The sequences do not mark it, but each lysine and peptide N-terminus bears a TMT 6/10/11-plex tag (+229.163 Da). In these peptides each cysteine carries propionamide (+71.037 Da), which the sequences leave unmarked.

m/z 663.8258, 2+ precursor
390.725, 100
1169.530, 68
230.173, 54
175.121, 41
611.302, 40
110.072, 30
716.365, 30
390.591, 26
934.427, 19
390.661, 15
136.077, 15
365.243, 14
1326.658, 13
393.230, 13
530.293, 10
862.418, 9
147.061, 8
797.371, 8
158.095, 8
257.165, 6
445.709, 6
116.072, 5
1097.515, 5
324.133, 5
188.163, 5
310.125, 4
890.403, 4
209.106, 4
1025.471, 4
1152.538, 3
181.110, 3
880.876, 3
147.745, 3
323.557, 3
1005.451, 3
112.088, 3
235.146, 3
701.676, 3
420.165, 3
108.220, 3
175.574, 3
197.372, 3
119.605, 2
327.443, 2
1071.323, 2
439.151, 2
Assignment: YHADCYVR (confidence 95%)
Chemical formula: C56[13C]4H88N15[15N]O16S | Calculated mass: 1325.6389 Da | Error: -1.4 ppm | Intensity explained: 54% | Cleavages seen: 5 of 7 | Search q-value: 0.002 | From protein: 1-acyl-sn-glycerol-3-phosphate acyltransferase delta (Agpat4, Q8K4X7) | Location: 249-256 | Species: Mus musculus | Precursor neutral mass: 1325.637 Da | Order taken from the database: A3-D4, Y6-V7
What each peak is: 110.072 (immonium H) | 112.088 (immonium R-NH3) | 136.077 (immonium Y) | 158.095 (y1-NH3) | 175.121 (y1) | 230.173 (whole tag) | 257.165 (y2-NH3) | 324.133 (int. HAD) | 365.243 (a1) | 393.230 (b1) | 445.709 (b5²⁺) | 530.293 (b2) | 611.302 (y4) | 716.365 (b4) | 797.371 (y6) | 862.418 (a5) | 890.403 (b5) | 934.427 (y7) | 1152.538 (b7) | 1326.658 (p)

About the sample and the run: Taxonomy: Mus musculus. Recorded for this sample: material: brain myelin; mixed conditions: wild type and FA2H knockout at 6, 13 and 17 months. Enzymatic digestion was performed using trypsin. Instrument for these spectra: LTQ Orbitrap Velos. Processing: isotope clusters collapsed and converted to charge 1; other peaks left as measured.